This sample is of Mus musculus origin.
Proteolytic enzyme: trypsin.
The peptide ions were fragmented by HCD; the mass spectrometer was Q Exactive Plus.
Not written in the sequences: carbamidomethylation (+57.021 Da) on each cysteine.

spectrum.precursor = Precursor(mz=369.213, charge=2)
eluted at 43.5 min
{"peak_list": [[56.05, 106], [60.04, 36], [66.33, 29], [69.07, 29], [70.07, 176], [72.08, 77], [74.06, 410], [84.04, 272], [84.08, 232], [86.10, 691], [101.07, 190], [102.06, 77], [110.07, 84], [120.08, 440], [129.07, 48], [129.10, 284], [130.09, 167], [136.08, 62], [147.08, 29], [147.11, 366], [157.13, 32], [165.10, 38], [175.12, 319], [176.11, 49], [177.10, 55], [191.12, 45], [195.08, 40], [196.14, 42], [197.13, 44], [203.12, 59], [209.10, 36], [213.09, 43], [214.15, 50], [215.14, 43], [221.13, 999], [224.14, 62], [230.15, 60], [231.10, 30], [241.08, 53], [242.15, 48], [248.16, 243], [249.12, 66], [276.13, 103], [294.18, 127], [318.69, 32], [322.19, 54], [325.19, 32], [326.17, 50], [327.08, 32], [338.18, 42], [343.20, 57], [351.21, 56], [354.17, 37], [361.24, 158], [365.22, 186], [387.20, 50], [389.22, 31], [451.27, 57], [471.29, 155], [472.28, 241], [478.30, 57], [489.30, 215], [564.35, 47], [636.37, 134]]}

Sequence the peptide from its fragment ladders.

At charge 2+, a precursor m/z of 369.213 gives a neutral mass of 736.411 Da.

y ladder, starting at 19.018 for water plus a proton, read from the C-terminus:
y1 147.11: +128.09 = K
y2 248.16: +101.05 = T
y3 361.24: +113.08 = L/I
y? 489.30: +128.06 = a gap (could be Q, or A + G, in either order)
y? 636.37: +147.07 = F
Subtract the last y ion from the whole peptide (MH+): 101.05 = T

So far the sequence reads TF<128.06>LTK, with masses in place of the unread parts. Any L could be I.

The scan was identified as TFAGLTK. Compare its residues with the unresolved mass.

Gap 128.06 -> AG (128.059)
The peptide's calculated mass is 736.412 Da.

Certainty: 95%
Peak identities:
147.11: y1+
248.16: y2+
361.24: y3+
489.30: y5+
636.37: y6+
318.69: y6++
249.12: b2+
129.10: y1-H2O+
130.09: y1-NH3+
230.15: y2-H2O+
471.29: y5-H2O+
472.28: y5-NH3+
74.06: a1+
221.13: a2+
101.07: int. AG-CO
129.07: int. AG
197.13: int. LT-H2O
215.14: int. LT
242.15: int. AGL
276.13: int. FAG
343.20: int. AGLT
389.22: int. FAGL
84.08: imm. K-NH3
86.10: imm. L/I
120.08: imm. F